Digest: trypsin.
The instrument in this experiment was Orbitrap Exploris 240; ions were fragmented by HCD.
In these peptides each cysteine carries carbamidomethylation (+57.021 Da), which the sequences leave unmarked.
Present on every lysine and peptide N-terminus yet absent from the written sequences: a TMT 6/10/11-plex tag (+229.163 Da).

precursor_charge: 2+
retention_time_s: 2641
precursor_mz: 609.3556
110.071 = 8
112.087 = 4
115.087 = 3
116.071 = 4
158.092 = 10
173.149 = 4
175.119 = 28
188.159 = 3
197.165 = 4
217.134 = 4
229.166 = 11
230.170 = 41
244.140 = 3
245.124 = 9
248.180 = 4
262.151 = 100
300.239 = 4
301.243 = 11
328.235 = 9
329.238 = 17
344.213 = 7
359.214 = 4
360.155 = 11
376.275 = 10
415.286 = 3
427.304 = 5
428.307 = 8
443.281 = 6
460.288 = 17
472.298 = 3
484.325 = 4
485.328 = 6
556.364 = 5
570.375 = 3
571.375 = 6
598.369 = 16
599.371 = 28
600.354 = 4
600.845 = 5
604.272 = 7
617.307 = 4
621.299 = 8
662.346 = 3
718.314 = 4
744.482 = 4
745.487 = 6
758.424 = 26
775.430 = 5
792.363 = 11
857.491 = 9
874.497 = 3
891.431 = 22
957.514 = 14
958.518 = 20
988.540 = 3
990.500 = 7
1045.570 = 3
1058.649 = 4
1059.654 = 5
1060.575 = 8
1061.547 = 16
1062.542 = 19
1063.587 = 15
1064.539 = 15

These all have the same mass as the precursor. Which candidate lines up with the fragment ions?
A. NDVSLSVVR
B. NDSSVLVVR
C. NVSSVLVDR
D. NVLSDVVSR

Answer: D
b and y ions matched in the spectrum: 5 for A, 3 for B, 5 for C and 11 for D.

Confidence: almost certain
Ion assignments: 112.087 [immonium R-NH3], 158.092 [y1-NH3], 175.119 [y1], 230.170 [whole tag], 244.140 [y2-H2O], 245.124 [y2-NH3], 262.151 [y2], 344.213 [b1], 415.286 [a2], 443.281 [b2], 460.288 [y4], 556.364 [b3], 600.354 [precursor-H2O^2+], 600.845 [precursor-NH3^2+], 662.346 [y6], 758.424 [b5], 775.430 [y7], 857.491 [b6], 874.497 [y8]
Probable co-eluting peptide: VVGNPFDSR, 2+, precursor 610.33. Ions: 428.307 [b2], 485.328 [b3], 599.371 [b4], 621.299 [y5], 792.363 [y7], 891.431 [y8], 958.518 [b7]